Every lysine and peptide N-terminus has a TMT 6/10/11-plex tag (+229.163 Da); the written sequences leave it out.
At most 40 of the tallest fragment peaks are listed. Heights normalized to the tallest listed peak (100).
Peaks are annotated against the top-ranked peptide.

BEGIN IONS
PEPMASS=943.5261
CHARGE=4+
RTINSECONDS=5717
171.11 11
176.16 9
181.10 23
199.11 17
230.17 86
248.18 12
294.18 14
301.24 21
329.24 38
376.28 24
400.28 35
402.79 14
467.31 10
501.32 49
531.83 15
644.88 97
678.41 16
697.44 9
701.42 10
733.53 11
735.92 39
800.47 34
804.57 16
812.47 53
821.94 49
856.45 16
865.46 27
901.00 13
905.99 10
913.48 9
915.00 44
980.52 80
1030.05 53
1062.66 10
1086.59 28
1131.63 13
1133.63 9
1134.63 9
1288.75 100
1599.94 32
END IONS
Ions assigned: 376.28 is y_1 +K; 733.53 is y_2 +K; 804.57 is y_3 +A; 402.79 is y_3^2; 467.31 is y_4^2 +E; 1062.66 is y_5 +E; 531.83 is y_5^2; 1288.75 is y_7 +PE; 644.88 is y_7^2; 701.42 is y_8^2 +I; 1599.94 is y_10 +PT; 800.47 is y_10^2; 329.24 is b_1 +V; 400.28 is b_2 +A; 501.32 is b_3 +T; 697.44 is b_5 +PV; 812.47 is b_6 +D; 678.41 is b_8^2 +WK; 735.92 is b_9^2 +D; 821.94 is b_11^2 +GD; 865.46 is b_12^2 +S; 915.00 is b_13^2 +V; 980.52 is b_14^2 +M; 1030.05 is b_15^2 +V; 1086.59 is b_16^2 +L; 856.45 is b_12-18^2; 905.99 is b_13-18^2; 301.24 is a_1; 171.11 is internal TP-28; 181.10 is internal TP-18; 199.11 is internal TP; 913.48 is internal PEEEAK; 230.17 is tag ion
Likeliest peptide: VATPVDWKDGDSVMVLPTIPEEEAKK
Estimated confidence: 99%
Modifications: only the fixed ones
Error: -6.2 ppm
Bonds covered: 20 of 25

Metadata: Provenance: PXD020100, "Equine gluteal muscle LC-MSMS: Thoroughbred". The biological material was derived from Equus caballus. The sample: strain: Thoroughbred; material: gluteus medius muscle; mixed groups: 5 RER-susceptible and 5 control horses in one TMT11 multiplex. Peptides were generated by digestion with trypsin. Instrument = Q Exactive HF.